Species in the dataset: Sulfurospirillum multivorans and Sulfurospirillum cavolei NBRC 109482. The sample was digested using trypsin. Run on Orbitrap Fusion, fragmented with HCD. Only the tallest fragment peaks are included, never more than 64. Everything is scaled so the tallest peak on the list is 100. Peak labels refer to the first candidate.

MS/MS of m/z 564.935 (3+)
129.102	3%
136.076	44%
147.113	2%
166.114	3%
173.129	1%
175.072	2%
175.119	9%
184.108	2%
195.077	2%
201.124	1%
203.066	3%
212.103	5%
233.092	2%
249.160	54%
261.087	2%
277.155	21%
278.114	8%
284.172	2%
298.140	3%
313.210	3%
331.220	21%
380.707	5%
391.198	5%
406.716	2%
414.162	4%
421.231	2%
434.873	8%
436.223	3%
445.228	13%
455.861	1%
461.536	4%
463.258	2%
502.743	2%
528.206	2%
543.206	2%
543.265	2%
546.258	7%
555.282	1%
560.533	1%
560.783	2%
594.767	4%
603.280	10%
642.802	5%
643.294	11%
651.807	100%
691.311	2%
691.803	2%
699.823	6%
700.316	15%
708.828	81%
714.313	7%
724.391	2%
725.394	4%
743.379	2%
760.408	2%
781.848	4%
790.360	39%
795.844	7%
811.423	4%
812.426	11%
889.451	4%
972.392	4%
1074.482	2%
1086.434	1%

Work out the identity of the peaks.
Y immonium = 136.076, y2(2+) = 166.114, int SI-CO = 173.129, int SD-CO = 175.072, y1 = 175.119, int NP-CO = 184.108, int SI = 201.124, int SD = 203.066, int NP = 212.103, a2 = 249.160, b2 = 277.155, int YN = 278.114, y2-H2O = 313.210, y2 = 331.220, y6(2+) = 380.707, b3 = 391.198, int PNSD = 414.162, y11(3+) = 434.873, y7-H2O(2+) = 436.223, y7(2+) = 445.228, y8(2+) = 502.743, int PNSDE = 543.206, y4-NH3 = 543.265, y9(2+) = 546.258, y10-NH3(2+) = 594.767, y10(2+) = 603.280, y11-H2O(2+) = 642.802, y11-NH3(2+) = 643.294, y11(2+) = 651.807, y12-H2O(2+) = 699.823, y12-NH3(2+) = 700.316, y12(2+) = 708.828, y6-NH3 = 743.379, y6 = 760.408, y13-NH3(2+) = 781.848, y13(2+) = 790.360, y7 = 889.451, y9-NH3 = 1074.482

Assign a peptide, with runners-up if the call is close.
IYNPNSDESINDRR
Reliability: 0.99